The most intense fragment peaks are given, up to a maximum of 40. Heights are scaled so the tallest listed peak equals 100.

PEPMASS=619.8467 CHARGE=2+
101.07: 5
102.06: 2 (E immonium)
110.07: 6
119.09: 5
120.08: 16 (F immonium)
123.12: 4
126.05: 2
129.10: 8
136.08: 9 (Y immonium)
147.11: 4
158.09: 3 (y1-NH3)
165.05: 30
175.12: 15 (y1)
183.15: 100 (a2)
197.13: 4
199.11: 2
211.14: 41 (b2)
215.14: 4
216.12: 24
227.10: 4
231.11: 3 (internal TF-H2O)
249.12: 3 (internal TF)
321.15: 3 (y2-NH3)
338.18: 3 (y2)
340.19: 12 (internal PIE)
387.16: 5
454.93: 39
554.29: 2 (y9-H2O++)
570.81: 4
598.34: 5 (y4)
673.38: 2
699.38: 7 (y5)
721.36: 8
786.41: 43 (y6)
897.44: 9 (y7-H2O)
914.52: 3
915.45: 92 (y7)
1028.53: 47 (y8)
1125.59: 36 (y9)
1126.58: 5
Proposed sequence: IPIESTFLYR
ID confidence: 90%
Modified residues: none
Calculated monoisotopic mass: 1237.6707 Da
Precursor mass error: +6.6 ppm
Share of listed intensity explained: 73%
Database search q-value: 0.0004
From protein: Inositol phosphosphingolipid phospholipase (DASC09_044760, A0AAV5QQX9)
Measured neutral mass: 1237.679 Da
Order not shown by the fragments: F7-L8

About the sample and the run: Sample: Saccharomycopsis capsularis. The digesting enzyme was trypsin. Acquired on Q Exactive. The peak lists were processed by MaxQuant, which moves fragments of known charge to their 1+ m/z.